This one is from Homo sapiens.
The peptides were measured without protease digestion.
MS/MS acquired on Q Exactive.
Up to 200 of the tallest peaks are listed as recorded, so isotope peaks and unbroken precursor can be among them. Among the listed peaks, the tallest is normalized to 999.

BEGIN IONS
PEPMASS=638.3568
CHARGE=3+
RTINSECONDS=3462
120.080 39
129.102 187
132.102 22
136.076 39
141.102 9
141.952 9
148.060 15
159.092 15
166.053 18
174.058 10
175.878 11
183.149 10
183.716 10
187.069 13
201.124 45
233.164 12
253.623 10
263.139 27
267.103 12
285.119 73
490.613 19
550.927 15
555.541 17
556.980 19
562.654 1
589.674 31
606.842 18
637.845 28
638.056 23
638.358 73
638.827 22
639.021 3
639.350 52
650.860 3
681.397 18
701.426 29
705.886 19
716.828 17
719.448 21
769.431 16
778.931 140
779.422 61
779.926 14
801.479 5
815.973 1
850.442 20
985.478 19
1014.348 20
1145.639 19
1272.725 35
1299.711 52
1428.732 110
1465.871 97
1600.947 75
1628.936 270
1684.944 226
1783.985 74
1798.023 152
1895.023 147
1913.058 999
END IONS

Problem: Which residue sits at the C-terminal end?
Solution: Glutamate [E].

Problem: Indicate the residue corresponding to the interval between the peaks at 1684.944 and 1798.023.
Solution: The step is 113.079; leucine or isoleucine (L/I) has residue mass 113.084 and matches it.

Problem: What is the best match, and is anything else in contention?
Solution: DLKKEIEILRNLYHE - 0.99

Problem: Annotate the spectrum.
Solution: 148.06 = y1, 285.12 = y2, 1299.71 = y10, 1428.73 = y11, 778.93 = y12++, 1684.94 = y13, 1798.02 = y14, 1465.87 = b12, 1628.94 = b13, 201.12 = a2, 1600.95 = a13, 638.36 = parent+++, 1913.06 = parent, 136.08 = Y immonium

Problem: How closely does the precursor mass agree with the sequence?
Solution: theoretical_mz=638.3545; error=+3.5 ppm.

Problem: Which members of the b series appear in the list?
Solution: b12 and b13.

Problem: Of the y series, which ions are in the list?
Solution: y1, y2, y10, y11, y12, y13 and y14.

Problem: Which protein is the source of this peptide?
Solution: Tyrosine-protein kinase JAK1 (JAK1, P23458), residues 921 to 935.